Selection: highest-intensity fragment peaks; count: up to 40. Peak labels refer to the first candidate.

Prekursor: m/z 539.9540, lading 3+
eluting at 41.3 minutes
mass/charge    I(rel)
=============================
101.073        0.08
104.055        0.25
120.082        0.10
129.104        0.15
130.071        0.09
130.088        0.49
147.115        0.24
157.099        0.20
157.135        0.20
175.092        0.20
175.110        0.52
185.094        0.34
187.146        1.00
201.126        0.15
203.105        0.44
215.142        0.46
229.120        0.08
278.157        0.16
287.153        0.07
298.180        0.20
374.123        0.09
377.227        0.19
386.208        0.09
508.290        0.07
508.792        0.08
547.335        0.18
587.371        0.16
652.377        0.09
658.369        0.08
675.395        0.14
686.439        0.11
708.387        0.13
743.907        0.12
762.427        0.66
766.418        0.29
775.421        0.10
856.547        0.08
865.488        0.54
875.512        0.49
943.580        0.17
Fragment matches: y1 (147.115) | y5 (587.371) | y6 (686.439) | y8 (856.547) | y9 (943.580) | y13²⁺ (708.387) | y14²⁺ (743.907) | y1-H2O (129.104) | y1-NH3 (130.088) | a2 (175.092) | internal DEE (374.123) | immonium M (104.055)
First choice: MADEEVSGLVAVNRK [99%]
Calculated mass: 1616.8192 Da
Mass error: +12.9 ppm
Explained intensity: 24%
Backbone bonds with an ion: 7 of 14
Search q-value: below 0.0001
Order taken from the database: D3-V6, G8-L9, A11-R14
Likely also present: TTLSQGIVMK, 2+, precursor 539.31. Ions: b2 (203.105) | y2 (278.157) | y3 (377.227) | y5 (547.335) | y6 (675.395) | y7 (762.427) | y8 (875.512)

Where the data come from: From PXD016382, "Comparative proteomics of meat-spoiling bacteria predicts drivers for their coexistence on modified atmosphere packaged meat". Digestion was done with trypsin. Run on Q Exactive HF-X, fragmented with HCD.